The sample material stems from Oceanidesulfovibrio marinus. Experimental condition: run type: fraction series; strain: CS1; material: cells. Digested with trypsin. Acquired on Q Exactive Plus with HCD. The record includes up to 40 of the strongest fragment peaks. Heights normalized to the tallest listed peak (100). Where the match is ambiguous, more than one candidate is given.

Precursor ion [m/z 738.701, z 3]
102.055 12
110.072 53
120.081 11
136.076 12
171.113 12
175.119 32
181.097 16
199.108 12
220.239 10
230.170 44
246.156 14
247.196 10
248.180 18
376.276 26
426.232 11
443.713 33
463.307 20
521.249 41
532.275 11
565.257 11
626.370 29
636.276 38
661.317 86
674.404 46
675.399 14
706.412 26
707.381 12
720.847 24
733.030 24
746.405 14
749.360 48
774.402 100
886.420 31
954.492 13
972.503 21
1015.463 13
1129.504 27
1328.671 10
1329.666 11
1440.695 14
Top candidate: [+229.1629]-MGNELPTINEHLDSC[+57.0215]VR
Confidence: 99%
Next best: none close
Modified residues: a TMT 6/10/11-plex tag on the N-terminus and carbamidomethylation on C15
Formula: C89[13C]4H153N26[15N]O31S2
Theoretical neutral mass: 2213.0772 Da
Bonds covered: 11 of 16
Peptide ends: one end was not made by the enzyme
Stretches of unproven order: M1-N3, P6-T7, S14-V16
Peak labels:
175.119 y1
521.249 y4
636.276 y5
749.360 y6
886.420 y7
443.713 y7²⁺
1015.463 y8
1129.504 y9
565.257 y9²⁺
1440.695 y12
720.847 y12²⁺
532.275 b3
661.317 b4
774.402 b5
972.503 b7
1328.671 b10
954.492 b7-H2O
746.405 a5
733.030 prec-NH3³⁺
171.113 internal PT-CO
181.097 internal PT-H2O
199.108 internal PT
426.232 internal PTIN
102.055 E immonium
110.072 H immonium
230.170 intact tag
1329.666 b10 13C